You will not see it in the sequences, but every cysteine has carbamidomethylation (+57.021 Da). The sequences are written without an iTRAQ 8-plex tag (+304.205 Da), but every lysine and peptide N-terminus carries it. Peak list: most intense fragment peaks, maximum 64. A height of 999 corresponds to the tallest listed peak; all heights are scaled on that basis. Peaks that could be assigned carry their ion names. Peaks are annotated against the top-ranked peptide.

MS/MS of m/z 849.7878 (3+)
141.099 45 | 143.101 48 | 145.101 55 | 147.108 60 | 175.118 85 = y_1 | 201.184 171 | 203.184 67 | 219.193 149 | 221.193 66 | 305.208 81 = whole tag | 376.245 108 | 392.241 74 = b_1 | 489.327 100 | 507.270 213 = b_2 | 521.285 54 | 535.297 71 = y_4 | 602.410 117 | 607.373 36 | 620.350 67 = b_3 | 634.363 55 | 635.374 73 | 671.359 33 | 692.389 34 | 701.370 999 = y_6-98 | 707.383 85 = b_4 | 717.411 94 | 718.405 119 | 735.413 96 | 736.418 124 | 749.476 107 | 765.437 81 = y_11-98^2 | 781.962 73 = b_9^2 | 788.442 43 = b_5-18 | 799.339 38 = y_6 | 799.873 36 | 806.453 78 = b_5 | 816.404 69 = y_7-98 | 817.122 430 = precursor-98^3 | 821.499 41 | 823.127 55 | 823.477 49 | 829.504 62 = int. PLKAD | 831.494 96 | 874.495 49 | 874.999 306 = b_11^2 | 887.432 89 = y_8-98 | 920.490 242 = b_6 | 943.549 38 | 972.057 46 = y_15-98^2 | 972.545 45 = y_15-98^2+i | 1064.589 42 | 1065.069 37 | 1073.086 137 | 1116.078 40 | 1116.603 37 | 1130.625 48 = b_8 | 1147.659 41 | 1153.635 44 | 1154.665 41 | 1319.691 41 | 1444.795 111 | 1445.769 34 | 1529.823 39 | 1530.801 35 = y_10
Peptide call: SDISVNPLKADPS[Phospho]FVNR
Confidence: 0.99
Modified residues: phosphorylation on S13 | Chemical formula: C95[13C]14H180N29[15N]2O36P | Theoretical neutral mass: 2546.3355 Da | Mass error: +2.4 ppm | Bonds covered: 12 of 16 | Precursor neutral mass: 2546.342 Da

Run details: The sample under study is from Phaeodactylum tricornutum. Sample conditions: material: cells; fraction: fraction 4. Spectra from LTQ Orbitrap Velos.